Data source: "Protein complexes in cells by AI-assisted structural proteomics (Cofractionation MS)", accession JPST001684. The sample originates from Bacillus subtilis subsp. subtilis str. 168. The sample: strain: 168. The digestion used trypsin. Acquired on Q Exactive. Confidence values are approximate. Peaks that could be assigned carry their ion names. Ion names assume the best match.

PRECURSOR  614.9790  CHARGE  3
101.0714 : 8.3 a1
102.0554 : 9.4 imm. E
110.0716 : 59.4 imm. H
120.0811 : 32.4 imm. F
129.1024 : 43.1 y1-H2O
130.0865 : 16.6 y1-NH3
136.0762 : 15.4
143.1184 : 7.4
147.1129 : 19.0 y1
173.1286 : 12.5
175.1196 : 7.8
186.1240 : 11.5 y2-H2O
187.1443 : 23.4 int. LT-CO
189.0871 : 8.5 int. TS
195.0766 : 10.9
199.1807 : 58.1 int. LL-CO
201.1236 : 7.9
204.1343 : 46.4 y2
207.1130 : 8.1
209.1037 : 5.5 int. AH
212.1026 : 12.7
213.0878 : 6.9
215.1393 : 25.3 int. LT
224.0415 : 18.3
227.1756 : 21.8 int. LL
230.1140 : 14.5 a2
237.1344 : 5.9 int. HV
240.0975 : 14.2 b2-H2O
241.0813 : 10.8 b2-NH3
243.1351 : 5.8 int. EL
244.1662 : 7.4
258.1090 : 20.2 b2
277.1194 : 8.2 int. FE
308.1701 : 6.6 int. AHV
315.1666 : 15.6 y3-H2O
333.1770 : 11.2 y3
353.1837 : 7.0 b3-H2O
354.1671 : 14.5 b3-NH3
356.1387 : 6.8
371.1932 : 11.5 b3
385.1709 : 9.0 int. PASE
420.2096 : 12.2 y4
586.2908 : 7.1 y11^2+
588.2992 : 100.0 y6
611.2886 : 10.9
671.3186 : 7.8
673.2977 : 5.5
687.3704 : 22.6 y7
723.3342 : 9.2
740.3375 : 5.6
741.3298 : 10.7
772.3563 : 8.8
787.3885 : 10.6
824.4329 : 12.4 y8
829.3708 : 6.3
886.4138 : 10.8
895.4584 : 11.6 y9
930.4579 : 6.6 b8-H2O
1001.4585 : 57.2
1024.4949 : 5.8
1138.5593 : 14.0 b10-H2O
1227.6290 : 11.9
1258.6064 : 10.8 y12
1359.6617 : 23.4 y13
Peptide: QELLTSFEAHVPASEGK (99%)
PTMs: none
Mass error: -0.4 ppm
Explained intensity: 73%
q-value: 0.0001
Protein match: GTPase HflX (hflX, P94478)
Taxon: Bacillus subtilis
Neutral mass: 1841.915 Da